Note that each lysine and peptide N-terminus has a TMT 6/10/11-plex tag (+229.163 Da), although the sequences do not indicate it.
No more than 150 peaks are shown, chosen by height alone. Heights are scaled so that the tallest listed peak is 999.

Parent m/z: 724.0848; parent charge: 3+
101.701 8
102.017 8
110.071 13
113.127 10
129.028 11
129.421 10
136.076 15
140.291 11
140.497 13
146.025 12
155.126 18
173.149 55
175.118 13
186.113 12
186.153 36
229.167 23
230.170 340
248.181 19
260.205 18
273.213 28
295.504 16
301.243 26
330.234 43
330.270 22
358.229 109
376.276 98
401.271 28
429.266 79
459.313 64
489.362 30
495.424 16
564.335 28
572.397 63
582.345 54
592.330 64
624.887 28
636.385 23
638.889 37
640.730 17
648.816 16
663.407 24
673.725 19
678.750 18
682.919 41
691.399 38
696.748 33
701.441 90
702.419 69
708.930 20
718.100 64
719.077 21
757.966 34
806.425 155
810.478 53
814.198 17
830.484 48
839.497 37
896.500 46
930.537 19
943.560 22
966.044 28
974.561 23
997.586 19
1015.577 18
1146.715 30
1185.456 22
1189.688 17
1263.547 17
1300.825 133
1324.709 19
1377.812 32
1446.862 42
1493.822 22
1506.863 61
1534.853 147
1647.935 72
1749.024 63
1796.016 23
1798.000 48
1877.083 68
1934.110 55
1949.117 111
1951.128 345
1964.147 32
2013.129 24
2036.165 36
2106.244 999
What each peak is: 376.276 (y1 +K), 682.919 (y7 2+), 358.229 (b1 +Q), 429.266 (b2 +A), 592.330 (b3 +Y), 691.399 (b4 +V), 806.425 (b5 +D), 582.345 (b6 2+ +K), 638.889 (b7 2+ +L), 1534.853 (b9 +EE), 1647.935 (b10 +L), 459.313 (y2-CH4SO), 572.397 (y3-CH4SO), 701.441 (y4-CH4SO), 830.484 (y5-CH4SO), 943.560 (y6-CH4SO), 1300.825 (y7-CH4SO), 1749.024 (y11-CH4SO), 330.234 (a1), 401.271 (a2), 564.335 (a3), 663.407 (a4), 1506.863 (a9), 136.076 (immonium Y), 230.170 (whole tag)
Potential peptides:
1. QAYVDKLEELM[Oxidation]K | 0.99
Modifications: oxidation on M11; Chemical formula: C89[13C]12H167N18[15N]3O28S; Monoisotopic mass: 2169.2324 Da; Precursor mass error: +0.1 ppm; Matched intensity: 39%; Bonds covered: 10 of 11; Residues the ladder does not order: none

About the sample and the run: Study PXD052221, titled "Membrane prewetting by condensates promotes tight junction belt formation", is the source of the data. Sample: Canis lupus familiaris. The sample: strain: MDCK-II. The protease here was trypsin. Source instrument: Orbitrap Fusion Lumos.